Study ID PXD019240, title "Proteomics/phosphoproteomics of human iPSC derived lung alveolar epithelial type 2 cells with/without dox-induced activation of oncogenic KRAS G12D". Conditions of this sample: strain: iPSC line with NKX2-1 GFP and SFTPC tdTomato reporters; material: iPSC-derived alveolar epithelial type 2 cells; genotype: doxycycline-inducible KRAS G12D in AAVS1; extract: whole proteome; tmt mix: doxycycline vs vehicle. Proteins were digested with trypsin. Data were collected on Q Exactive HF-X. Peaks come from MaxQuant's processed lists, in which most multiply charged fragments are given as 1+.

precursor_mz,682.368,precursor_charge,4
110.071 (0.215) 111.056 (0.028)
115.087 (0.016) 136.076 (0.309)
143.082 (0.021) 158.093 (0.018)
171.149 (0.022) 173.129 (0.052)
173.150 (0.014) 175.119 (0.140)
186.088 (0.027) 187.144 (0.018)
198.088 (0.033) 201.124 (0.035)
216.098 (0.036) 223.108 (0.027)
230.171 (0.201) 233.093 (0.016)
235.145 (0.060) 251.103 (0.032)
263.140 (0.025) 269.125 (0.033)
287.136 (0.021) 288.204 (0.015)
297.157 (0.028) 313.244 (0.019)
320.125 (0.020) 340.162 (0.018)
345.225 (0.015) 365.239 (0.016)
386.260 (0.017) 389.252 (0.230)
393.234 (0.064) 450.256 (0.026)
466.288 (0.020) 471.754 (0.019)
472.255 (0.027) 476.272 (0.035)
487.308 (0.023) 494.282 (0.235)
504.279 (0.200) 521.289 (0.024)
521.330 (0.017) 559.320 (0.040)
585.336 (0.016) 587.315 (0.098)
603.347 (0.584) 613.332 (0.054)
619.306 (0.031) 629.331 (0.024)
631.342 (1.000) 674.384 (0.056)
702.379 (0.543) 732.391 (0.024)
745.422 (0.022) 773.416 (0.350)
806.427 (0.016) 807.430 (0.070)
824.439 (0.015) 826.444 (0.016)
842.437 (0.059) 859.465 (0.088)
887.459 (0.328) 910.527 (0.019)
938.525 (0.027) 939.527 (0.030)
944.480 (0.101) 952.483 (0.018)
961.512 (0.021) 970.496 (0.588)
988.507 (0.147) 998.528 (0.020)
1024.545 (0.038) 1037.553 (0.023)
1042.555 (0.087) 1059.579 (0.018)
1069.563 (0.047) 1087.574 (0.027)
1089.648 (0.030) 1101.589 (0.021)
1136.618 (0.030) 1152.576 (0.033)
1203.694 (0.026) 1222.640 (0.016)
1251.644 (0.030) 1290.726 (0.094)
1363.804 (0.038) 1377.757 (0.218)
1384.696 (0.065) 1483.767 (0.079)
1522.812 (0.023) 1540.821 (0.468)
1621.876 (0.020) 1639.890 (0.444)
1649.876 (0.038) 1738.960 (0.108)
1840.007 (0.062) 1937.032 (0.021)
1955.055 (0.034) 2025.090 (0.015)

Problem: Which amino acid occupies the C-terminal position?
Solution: Arginine, R.

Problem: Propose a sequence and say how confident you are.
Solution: (tmt)-YTHAANTVVYSSNK(tmt)IDDTIR (confidence 99%)

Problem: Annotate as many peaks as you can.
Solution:
110.071,immonium H
115.087,internal AA-CO
136.076,immonium Y
143.082,internal AA
158.093,y1-NH3
173.129,internal TV-CO
175.119,y1
186.088,internal AN
198.088,internal NT-H2O
201.124,internal TV
216.098,internal NT
223.108,internal YS-CO
230.171,tag ion
233.093,internal YS-H2O
235.145,internal VY-CO
251.103,internal YS
263.140,internal VY
269.125,internal ANT-H2O
287.136,internal ANT
288.204,y2
365.239,a1
389.252,y3
393.234,b1
466.288,a2
476.272,b2-H2O
494.282,b2
504.279,y4
603.347,a3
613.332,b3-H2O
619.306,y5
631.342,b3
674.384,a4
702.379,b4
732.391,y6
745.422,a5
773.416,b5
859.465,a6
887.459,b6
970.496,b7-H2O
988.507,b7
1059.579,a8
1069.563,b8-H2O
1087.574,b8
1089.648,y7
1203.694,y8
1290.726,y9
1377.757,y10
1522.812,y11-H2O
1540.821,y11
1621.876,y12-H2O
1639.890,y12
1738.960,y13
1840.007,y14
1937.032,y15-NH3
2025.090,y16

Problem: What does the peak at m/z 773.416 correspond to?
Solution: m/z 773.416, ion b5, the first 5 residues (YTHAA), charge 1+.

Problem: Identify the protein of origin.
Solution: WD repeat-containing protein 82 (WDR82, Q6UXN9), residues 71 to 90.